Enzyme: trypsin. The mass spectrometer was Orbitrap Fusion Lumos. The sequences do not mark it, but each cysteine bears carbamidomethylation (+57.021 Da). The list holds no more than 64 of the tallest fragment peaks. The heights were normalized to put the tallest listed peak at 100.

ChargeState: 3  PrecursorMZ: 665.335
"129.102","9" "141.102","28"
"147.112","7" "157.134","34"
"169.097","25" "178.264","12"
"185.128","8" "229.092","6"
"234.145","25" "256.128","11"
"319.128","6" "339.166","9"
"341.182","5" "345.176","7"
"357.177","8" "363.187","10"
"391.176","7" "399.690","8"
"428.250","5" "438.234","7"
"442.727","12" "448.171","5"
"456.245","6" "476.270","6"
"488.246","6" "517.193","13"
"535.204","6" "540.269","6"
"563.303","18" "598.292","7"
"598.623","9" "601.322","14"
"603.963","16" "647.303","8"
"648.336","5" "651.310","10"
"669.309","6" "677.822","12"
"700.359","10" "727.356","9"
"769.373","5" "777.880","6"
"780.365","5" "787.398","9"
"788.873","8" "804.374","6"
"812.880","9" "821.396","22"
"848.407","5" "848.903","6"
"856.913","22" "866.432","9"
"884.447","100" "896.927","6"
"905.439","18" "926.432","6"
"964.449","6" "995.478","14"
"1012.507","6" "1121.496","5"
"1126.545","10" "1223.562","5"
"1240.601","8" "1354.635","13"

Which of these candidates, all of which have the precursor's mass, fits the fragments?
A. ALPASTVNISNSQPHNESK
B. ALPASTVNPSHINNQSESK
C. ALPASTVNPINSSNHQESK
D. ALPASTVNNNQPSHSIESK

Answer: D

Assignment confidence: 99%
Identified fragments: 147.112 [y(1)], 234.145 [y(2)], 363.187 [y(3)], 476.270 [y(4)], 563.303 [y(5)], 700.359 [y(6)], 787.398 [y(7)], 884.447 [y(8)], 442.727 [y(8)^2], 1012.507 [y(9)], 1126.545 [y(10)], 1240.601 [y(11)], 1354.635 [y(12)], 677.822 [y(12)^2], 727.356 [y(13)^2], 777.880 [y(14)^2], 821.396 [y(15)^2], 856.913 [y(16)^2], 905.439 [y(17)^2], 603.963 [y(17)^3], 185.128 [b(2)], 129.102 [y(1)-H2O], 345.176 [y(3)-H2O], 866.432 [y(8)-H2O], 995.478 [y(9)-NH3], 1223.562 [y(11)-NH3], 669.309 [y(12)-NH3^2], 812.880 [y(15)-NH3^2], 848.407 [y(16)-NH3^2], 896.927 [y(17)-NH3^2], 157.134 [a(2)], 141.102 [int(PA-CO)], 169.097 [int(PA)], 229.092 [int(NN)], 256.128 [int(PAS)], 357.177 [int(PAST)], 456.245 [int(PASTV)], 651.310 [int(PSHSIE)], 848.903 [y(16)-NH3^2 13C]